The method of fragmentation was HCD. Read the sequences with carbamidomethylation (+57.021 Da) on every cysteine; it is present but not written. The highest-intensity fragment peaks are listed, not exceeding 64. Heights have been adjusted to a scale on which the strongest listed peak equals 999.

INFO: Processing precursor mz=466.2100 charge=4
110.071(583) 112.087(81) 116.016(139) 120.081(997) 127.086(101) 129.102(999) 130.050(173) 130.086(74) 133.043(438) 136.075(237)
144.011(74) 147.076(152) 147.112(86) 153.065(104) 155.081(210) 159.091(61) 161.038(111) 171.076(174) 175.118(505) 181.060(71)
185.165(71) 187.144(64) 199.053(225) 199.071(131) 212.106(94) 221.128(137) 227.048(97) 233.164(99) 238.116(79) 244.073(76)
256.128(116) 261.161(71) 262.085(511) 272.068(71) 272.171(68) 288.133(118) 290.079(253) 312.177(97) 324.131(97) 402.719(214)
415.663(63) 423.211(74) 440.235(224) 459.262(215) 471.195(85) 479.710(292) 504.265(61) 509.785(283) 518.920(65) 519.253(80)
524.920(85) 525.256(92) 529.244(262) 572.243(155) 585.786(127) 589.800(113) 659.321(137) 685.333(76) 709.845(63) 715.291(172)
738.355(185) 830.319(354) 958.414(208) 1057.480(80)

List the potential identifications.
CEPGTFLVKDCDQHR
Assignment confidence: 90%

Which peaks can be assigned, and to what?
175.118 [y(1)], 312.177 [y(2)], 440.235 [y(3)], 715.291 [y(5)], 830.319 [y(6)], 415.663 [y(6) 2+], 958.414 [y(7)], 479.710 [y(7) 2+], 1057.480 [y(8)], 529.244 [y(8) 2+], 585.786 [y(9) 2+], 659.321 [y(10) 2+], 709.845 [y(11) 2+], 738.355 [y(12) 2+], 524.920 [y(13) 3+], 290.079 [b(2)], 423.211 [y(3)-NH3], 212.106 [y(3)-NH3 2+], 471.195 [y(7)-NH3 2+], 272.068 [b(2)-H2O], 133.043 [a(1)], 262.085 [a(2)], 127.086 [PG-CO internal], 155.081 [PG internal], 233.164 [FL-CO internal], 238.116 [PGT-H2O internal], 256.128 [PGT internal], 261.161 [FL internal], 110.071 [immonium H], 112.087 [immonium R-NH3], 120.081 [immonium F], 525.256 [y(13) 3+ 13C]